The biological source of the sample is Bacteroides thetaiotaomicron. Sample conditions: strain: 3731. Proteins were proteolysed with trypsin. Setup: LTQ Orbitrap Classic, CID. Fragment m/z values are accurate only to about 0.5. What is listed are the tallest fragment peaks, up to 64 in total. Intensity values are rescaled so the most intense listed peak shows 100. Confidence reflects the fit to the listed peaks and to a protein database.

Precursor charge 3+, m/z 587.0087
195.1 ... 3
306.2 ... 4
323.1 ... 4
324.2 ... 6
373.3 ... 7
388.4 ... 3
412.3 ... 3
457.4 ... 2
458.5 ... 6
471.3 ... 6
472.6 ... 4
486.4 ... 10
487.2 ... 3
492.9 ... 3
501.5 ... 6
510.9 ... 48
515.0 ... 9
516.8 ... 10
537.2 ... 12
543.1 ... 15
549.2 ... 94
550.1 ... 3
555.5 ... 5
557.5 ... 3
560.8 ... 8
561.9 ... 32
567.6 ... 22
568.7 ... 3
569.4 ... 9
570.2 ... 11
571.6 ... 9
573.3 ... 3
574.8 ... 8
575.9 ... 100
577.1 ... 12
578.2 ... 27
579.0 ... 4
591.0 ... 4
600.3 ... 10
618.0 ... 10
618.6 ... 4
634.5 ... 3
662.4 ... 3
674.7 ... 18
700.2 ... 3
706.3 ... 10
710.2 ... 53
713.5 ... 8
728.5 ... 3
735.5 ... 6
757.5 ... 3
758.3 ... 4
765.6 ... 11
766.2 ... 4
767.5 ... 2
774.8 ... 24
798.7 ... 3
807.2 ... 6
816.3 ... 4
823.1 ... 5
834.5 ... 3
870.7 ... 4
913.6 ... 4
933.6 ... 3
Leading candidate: NPEAIHIASLLVKPEK 0.99
Modifications: none
Elemental formula: C80H135N21O23
Monoisotopic mass: 1758.0040 Da
Bond coverage: 13 of 15
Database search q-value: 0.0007
From protein: Hypoxanthine phosphoribosyltransferase (hpt, A0A0N7IAL7)
Residues: 122-137
Protein's organism: Bacteroides thetaiotaomicron
Precursor neutral mass: 1758.004 Da
Interpreted peaks:
195.1 ... 3 b2-NH3
306.2 ... 4 unknown
323.1 ... 4 unknown
324.2 ... 6 b3-NH3
373.3 ... 7 y3
388.4 ... 3 unknown
412.3 ... 3 unknown
457.4 ... 2 unknown
458.5 ... 6 unknown
471.3 ... 6 unknown
472.6 ... 4 unknown
486.4 ... 10 unknown
487.2 ... 3 unknown
492.9 ... 3 y9^2
501.5 ... 6 unknown
510.9 ... 48 y14-H2O^3
515.0 ... 9 b10-H2O^2
516.8 ... 10 y14^3
537.2 ... 12 unknown
543.1 ... 15 unknown
549.2 ... 94 y15^3 or y10^2
550.1 ... 3 unknown
555.5 ... 5 unknown
557.5 ... 3 unknown
560.8 ... 8 unknown
561.9 ... 32 unknown
567.6 ... 22 unknown
568.7 ... 3 unknown
569.4 ... 9 unknown
570.2 ... 11 unknown
571.6 ... 9 b11-H2O^2
573.3 ... 3 unknown
574.8 ... 8 unknown
575.9 ... 100 unknown
577.1 ... 12 unknown
578.2 ... 27 unknown
579.0 ... 4 unknown
591.0 ... 4 unknown
600.3 ... 10 y5
618.0 ... 10 y11^2
618.6 ... 4 unknown
634.5 ... 3 unknown
662.4 ... 3 b6
674.7 ... 18 y12^2
700.2 ... 3 unknown
706.3 ... 10 unknown
710.2 ... 53 y13^2
713.5 ... 8 y6
728.5 ... 3 unknown
735.5 ... 6 unknown
757.5 ... 3 unknown
758.3 ... 4 b7-NH3
765.6 ... 11 y14-H2O^2
766.2 ... 4 unknown
767.5 ... 2 unknown
774.8 ... 24 y14^2
798.7 ... 3 unknown
807.2 ... 6 b15^2
816.3 ... 4 unknown
823.1 ... 5 y15^2
834.5 ... 3 unknown
870.7 ... 4 unknown
913.6 ... 4 y8
933.6 ... 3 b9